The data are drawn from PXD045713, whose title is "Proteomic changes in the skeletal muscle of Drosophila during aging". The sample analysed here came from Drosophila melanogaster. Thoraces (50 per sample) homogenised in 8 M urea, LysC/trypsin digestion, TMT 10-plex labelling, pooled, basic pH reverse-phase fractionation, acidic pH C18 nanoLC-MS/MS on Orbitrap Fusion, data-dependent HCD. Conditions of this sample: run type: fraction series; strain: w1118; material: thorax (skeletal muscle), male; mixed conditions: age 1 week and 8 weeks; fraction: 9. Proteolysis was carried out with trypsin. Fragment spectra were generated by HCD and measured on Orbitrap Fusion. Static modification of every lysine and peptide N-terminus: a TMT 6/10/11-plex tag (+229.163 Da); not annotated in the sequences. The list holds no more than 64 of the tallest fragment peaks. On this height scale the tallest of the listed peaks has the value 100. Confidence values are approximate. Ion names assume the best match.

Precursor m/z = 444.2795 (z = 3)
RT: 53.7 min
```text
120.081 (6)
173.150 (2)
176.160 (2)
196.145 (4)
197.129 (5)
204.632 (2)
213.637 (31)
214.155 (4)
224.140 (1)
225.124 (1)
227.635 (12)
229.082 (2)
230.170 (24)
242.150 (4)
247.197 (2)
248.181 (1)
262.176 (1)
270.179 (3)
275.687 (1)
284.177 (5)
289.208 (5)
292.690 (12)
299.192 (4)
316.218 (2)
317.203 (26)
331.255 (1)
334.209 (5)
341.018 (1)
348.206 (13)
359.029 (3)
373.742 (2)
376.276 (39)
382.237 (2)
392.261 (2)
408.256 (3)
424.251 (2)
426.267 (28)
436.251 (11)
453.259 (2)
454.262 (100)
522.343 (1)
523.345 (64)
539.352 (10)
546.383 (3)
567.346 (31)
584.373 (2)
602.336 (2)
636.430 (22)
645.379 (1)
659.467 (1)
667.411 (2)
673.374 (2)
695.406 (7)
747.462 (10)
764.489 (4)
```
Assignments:
m/z 376.276: y1
m/z 523.345: y2
m/z 262.176: y2^2+
m/z 636.430: y3
m/z 764.489: y4
m/z 317.203: b1
m/z 454.262: b2
m/z 227.635: b2^2+
m/z 567.346: b3
m/z 284.177: b3^2+
m/z 695.406: b4
m/z 348.206: b4^2+
m/z 747.462: y4-NH3
m/z 436.251: b2-H2O
m/z 289.208: a1
m/z 426.267: a2
m/z 539.352: a3
m/z 667.411: a4
m/z 214.155: LQ-CO internal
m/z 242.150: LQ internal
m/z 120.081: imm F
m/z 230.170: intact tag
Putative peptide: SHLQIFK
Confidence: confident
Mods: only the fixed ones
Formula: C57[13C]8H105N13[15N]2O14
Calculated mass: 1329.8175 Da
Backbone bonds with an ion: 6 of 6
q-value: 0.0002
Protein match: Maltase A1 (Mal-A1, P07190)
Position in protein: 473-479
Protein's organism: Drosophila melanogaster
Neutral mass: 1329.817 Da
Order not shown by the fragments: none